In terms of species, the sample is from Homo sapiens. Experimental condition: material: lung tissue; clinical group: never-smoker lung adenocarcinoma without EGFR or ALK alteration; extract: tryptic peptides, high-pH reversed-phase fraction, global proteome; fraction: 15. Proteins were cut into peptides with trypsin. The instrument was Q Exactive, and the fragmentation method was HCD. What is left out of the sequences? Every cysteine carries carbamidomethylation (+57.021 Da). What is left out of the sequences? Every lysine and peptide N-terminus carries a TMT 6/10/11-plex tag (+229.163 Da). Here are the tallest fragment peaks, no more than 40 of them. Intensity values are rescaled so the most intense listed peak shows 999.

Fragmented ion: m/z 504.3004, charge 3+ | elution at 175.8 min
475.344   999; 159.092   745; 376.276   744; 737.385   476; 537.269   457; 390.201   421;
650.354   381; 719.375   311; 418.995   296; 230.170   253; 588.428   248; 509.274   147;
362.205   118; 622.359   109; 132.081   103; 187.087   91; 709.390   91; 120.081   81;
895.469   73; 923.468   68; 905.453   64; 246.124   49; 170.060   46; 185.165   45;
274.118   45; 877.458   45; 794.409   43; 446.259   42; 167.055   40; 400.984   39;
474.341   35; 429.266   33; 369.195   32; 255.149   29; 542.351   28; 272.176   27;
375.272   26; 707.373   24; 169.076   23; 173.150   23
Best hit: CFLSWLVK (confident)
Mods: only the fixed ones; Calculated mass: 1509.8783 Da; Precursor error: +0.7 ppm; Bonds covered: 7 of 7; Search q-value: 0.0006; Observed mass: 1509.879 Da
Ion assignments: 120.081: F immonium, 159.092: W immonium, 230.170: tag ion, 246.124: internal SW-CO, 274.118: internal SW, 362.205: a1, 376.276: y1, 390.201: b1, 475.344: y2, 509.274: a2, 537.269: b2, 588.428: y3, 622.359: a3, 650.354: b3, 709.390: a4, 719.375: b4-H2O, 737.385: b4, 895.469: a5, 905.453: b5-H2O, 923.468: b5